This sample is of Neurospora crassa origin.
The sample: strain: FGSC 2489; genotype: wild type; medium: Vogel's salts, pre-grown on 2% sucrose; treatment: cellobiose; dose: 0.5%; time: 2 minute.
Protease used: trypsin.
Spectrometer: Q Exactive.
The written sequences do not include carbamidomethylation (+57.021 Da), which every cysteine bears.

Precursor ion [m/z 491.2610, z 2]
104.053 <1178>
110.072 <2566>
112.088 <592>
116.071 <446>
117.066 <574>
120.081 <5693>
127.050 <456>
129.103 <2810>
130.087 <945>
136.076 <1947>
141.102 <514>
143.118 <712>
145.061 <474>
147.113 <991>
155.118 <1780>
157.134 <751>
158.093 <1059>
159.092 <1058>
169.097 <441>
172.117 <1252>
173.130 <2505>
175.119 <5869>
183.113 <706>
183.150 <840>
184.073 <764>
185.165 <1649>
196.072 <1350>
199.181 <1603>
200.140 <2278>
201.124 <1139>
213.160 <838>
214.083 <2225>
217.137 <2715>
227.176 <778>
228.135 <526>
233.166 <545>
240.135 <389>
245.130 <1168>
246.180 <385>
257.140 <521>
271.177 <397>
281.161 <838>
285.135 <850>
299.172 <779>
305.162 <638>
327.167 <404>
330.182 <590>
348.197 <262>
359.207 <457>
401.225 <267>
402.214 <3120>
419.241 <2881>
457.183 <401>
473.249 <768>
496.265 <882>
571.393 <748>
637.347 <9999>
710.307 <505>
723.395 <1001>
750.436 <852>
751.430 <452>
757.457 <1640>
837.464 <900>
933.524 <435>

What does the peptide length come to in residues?
Length: 9 residues.

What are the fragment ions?
175.12,y1
419.24,y3
637.35,y5
750.44,y6
837.46,y7
145.06,b2
158.09,y1-NH3
305.16,y2-NH3
402.21,y3-NH3
473.25,y4-NH3
127.05,b2-H2O
214.08,b3-H2O
327.17,b4-H2O
117.07,a2
141.10,internal AP-CO
169.10,internal AP
173.13,internal SI-CO
183.11,internal SI-H2O
201.12,internal SI
245.13,internal PF
112.09,imm R-NH3
120.08,imm F

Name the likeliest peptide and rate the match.
GSSIFAPFR (high)